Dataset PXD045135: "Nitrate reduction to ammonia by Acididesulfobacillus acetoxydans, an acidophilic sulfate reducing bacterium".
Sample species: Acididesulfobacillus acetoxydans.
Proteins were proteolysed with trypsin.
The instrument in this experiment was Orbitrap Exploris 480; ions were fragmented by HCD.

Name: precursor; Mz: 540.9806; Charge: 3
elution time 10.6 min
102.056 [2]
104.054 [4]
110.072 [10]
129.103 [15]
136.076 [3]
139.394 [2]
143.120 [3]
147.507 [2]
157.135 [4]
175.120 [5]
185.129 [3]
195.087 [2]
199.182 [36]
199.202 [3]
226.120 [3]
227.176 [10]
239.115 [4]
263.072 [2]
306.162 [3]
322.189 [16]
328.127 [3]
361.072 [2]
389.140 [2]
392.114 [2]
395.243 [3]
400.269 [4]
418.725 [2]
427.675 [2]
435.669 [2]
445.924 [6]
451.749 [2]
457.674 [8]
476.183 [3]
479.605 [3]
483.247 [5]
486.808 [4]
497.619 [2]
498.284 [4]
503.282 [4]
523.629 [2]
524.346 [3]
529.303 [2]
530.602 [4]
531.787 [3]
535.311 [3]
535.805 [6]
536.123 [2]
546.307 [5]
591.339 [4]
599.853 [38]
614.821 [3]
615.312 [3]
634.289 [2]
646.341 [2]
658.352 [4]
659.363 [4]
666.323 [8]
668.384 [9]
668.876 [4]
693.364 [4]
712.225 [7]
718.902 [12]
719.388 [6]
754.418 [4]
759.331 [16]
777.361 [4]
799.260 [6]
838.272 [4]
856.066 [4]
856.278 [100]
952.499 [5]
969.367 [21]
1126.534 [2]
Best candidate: LATHPELRTELGRK (prob. 90%)
PTMs: none | Theoretical neutral mass: 1619.9107 Da | Precursor mass error: +5.7 ppm | Intensity explained: 25% | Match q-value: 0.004 | Protein: Glycosyl transferase, family 1 (DEACI_0194, A0A8S0W1M8) | Taxon: Acididesulfobacillus acetoxydans
Peak labels:
immonium E 102.06
immonium H 110.07
y1-H2O 129.10
a2 157.14
b2 185.13
y11 3+ 445.92
y12 3+ 479.61
y8 2+ 486.81
y13 3+ 503.28
p-NH3 3+ 535.31
y10-NH3 2+ 591.34
y10 2+ 599.85
y11-H2O 2+ 659.36
y11 2+ 668.38
y12 2+ 718.90
y13 2+ 754.42